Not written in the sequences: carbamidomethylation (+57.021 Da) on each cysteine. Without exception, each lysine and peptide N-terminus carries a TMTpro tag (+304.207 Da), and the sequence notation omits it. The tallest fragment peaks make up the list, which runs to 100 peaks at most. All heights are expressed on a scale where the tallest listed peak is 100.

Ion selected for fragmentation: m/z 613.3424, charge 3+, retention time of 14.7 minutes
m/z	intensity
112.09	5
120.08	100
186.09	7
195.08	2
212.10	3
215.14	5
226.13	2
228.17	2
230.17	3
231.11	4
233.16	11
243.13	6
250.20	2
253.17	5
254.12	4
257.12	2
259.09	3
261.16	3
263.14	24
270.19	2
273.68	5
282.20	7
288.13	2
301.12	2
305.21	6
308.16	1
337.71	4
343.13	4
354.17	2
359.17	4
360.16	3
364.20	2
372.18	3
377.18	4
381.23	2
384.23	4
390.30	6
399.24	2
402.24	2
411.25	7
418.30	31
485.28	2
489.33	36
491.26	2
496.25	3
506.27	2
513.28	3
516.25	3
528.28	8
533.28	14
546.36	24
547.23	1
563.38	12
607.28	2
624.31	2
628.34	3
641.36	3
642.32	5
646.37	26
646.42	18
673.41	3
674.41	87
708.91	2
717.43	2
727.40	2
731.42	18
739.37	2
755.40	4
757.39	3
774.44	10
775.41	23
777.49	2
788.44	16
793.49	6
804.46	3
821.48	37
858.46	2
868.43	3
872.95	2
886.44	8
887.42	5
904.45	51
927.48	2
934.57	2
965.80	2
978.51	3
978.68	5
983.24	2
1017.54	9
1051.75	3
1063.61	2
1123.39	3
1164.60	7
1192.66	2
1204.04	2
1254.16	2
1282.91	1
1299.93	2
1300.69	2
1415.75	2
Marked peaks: {"imm R-NH3": 112.09, "imm F": 120.08, "internal-GQ": 186.09, "internal-NP": 212.10, "internal-LE-CO": 215.14, "internal-FL-CO": 233.16, "internal-LE": 243.13, "internal-AGQ": 257.12, "internal-EE": 259.09, "internal-FL": 261.16, "y2": 263.14, "internal-LR": 270.19, "tag ion": 305.21, "internal-LEE-H2O": 354.17, "y3-H2O": 359.17, "y3-NH3": 360.16, "internal-LEE": 372.18, "y3": 377.18, "internal-ELR-H2O": 381.23, "internal-LRN": 384.23, "a1": 390.30, "internal-ELR": 399.24, "b1": 418.30, "b2": 489.33, "internal-ELRN": 513.28, "y4-NH3": 516.25, "internal-EELR": 528.28, "y4": 533.28, "b3": 546.36, "y5": 646.37, "a4": 646.42, "b4": 674.41, "b10++": 731.42, "y6": 775.41, "b11++": 788.44, "a5": 793.49, "b5-NH3": 804.46, "b5": 821.48, "y7-H2O": 886.44, "y7-NH3": 887.42, "y7": 904.45, "b6": 934.57, "y8": 1017.54, "b7": 1063.61, "y9": 1164.60, "b8": 1192.66}
Proposed peptides:
1. LAGQFLEELRNPF 99%
Modifications: only the fixed ones | Monoisotopic mass: 1837.0059 Da | Intensity explained: 80% | Cleavages seen: 11 of 12 | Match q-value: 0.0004 | From protein: Myelin-oligodendrocyte glycoprotein (MOG, Q16653) | Protein positions: 235-247 | Organism: Homo sapiens | Neutral mass: 1837.005 Da | Order not fixed by the main ion series: P12-F13

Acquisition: The origin of the sample is Homo sapiens. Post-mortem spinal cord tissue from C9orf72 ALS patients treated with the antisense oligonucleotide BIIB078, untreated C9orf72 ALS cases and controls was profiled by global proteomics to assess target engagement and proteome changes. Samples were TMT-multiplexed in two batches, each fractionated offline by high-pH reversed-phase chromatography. Sample details: run type: fraction series; material: spinal cord tissue; extract: high-pH reversed-phase peptide fraction; fraction: 05. Proteolytic enzyme: trypsin. Peptides were fragmented with HCD and the spectra were recorded on Orbitrap Astral.